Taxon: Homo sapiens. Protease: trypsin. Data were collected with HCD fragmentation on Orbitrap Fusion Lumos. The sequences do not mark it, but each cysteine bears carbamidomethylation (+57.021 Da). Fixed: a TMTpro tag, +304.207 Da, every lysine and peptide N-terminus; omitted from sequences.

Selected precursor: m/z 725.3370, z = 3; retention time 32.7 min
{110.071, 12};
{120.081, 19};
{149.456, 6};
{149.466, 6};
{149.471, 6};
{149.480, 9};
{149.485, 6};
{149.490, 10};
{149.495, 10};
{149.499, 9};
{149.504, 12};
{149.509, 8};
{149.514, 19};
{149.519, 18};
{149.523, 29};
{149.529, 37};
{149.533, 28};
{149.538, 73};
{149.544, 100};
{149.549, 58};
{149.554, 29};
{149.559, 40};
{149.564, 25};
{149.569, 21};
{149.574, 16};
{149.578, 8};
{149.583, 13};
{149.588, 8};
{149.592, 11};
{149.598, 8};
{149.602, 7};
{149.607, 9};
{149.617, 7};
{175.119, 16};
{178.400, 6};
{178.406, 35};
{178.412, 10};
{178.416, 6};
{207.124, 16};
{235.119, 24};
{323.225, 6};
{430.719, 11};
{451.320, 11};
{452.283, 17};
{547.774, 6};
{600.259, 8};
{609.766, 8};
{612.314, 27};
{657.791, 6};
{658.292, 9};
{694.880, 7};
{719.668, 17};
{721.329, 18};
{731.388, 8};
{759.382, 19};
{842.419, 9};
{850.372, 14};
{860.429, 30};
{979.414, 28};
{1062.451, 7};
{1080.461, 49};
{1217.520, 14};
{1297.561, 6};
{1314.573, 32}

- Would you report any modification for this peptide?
  No modifications to list.

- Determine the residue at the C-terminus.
  Arginine (R)

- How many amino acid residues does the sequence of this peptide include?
  The peptide has 15 residues.

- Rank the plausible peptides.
  FCFTPHTEEGCLSER (secure, 99%)

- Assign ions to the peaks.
  110.071 imm(H), 120.081 imm(F), 175.119 y1+, 452.283 b1+, 547.774 b6++, 600.259 y10-H2O++, 612.314 b2+, 657.791 y11++, 658.292 y11++ iso1, 719.668 p-NH3+++, 721.329 y6+, 731.388 a3+, 759.382 b3+, 842.419 b4-H2O+, 850.372 y7+, 860.429 b4+, 979.414 y8+, 1062.451 y9-H2O+, 1080.461 y9+, 1217.520 y10+, 1314.573 y11+

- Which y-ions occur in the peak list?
  y1, y6, y7, y8, y9, y10 and y11.

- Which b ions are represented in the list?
  b1, b2, b3, b4 and b6.

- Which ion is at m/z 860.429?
  Ion b4+ is the peak at m/z 860.429: the first 4 residues (FCFT), charge 1+.